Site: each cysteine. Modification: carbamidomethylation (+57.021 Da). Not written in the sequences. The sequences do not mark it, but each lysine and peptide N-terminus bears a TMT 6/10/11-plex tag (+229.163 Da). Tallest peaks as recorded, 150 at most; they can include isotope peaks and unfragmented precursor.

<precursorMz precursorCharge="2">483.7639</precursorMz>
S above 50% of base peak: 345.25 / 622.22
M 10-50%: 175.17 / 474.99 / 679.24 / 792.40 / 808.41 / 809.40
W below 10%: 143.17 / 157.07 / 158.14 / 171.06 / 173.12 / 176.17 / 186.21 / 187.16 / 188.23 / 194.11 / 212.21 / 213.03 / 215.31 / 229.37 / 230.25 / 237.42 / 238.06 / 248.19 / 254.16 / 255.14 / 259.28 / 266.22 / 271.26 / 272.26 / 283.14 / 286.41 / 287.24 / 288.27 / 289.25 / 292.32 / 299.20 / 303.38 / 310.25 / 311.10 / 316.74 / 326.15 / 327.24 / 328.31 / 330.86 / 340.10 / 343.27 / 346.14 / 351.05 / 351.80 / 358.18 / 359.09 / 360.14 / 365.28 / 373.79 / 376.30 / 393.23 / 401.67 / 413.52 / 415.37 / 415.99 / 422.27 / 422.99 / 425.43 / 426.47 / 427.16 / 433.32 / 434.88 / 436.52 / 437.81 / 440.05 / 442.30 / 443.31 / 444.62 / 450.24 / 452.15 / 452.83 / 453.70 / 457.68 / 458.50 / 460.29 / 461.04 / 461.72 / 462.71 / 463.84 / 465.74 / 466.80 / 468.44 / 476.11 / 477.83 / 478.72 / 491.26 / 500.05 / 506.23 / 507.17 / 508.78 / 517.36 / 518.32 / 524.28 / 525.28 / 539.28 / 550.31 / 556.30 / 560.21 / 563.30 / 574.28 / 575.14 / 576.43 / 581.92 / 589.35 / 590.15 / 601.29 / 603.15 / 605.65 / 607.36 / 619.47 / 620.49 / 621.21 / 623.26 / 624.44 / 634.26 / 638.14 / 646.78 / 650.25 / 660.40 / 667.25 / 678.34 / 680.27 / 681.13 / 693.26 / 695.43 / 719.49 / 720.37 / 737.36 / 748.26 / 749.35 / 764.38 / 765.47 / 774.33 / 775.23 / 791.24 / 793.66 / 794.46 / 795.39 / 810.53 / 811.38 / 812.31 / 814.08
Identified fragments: 175.17 y1 +R | 345.25 y3 +GL | 622.22 b4 | 679.24 b5 +G | 792.40 b6 +L | 158.14 y1-NH3 | 328.31 y3-NH3 | 764.38 a6 | 474.99 precursor-H2O 2+ | 623.26 b4 isotope | 680.27 b5 isotope
Possible sequences:
#1 GYGDGLR (99%)
Chemical formula: C39[13C]4H68N11[15N]O13
Calculated monoisotopic mass: 965.5133 Da
From protein: GTP-binding protein SAR1B (PAPYR_4898, A0ABQ8ULI3)
Protein positions: 201-207
Protein's organism: Paratrimastix pyriformis
Residues the ladder does not order: G1-D4

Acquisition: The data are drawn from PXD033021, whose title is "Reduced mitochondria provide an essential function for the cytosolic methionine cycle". The sample is from Paratrimastix pyriformis. For digestion, trypsin was used. Fragment spectra were generated by CID and measured on Orbitrap Fusion. Expect fragment mass errors of up to 0.5 m/z.